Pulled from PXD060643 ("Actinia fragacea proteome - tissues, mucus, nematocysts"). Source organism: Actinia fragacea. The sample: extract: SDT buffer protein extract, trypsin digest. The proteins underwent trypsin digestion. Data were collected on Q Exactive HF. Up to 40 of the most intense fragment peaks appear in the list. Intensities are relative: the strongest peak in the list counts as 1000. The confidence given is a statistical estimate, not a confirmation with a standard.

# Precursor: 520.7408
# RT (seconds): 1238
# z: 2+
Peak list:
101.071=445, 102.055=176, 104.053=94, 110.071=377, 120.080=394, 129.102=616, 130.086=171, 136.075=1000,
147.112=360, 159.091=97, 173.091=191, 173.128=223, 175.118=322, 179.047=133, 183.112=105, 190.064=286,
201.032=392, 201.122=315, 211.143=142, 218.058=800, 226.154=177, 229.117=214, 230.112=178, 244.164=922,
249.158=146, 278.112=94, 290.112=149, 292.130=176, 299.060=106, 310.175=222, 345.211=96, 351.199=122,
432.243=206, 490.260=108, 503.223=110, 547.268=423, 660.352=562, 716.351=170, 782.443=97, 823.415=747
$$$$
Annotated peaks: y1 +K 147.112; y2 +P 244.164; y3 +T 345.211; y4 +S 432.243; y5 +D 547.268; y6 +L 660.352; y7 +Y 823.415; b2 +GC(+57.02) 218.058; y1-H2O 129.102; y1-NH3 130.086; y2-H2O 226.154; a2 190.064; internal LD-CO 201.122; internal LD 229.117; imm(Y) 136.075
Assignment: GC(+57.02)YLDSTPK, probability 0.99
Elemental formula: C44H69N11O16S; Theoretical neutral mass: 1039.4644 Da; Error: +2.5 ppm; Explained intensity: 59%; Bond coverage: 7 of 8; Source protein: Uncharacterized protein LOC116302554 (LOC116302554, A0A6P8IME2); Precursor neutral mass: 1039.467 Da; Stretches of unproven order: G1-C2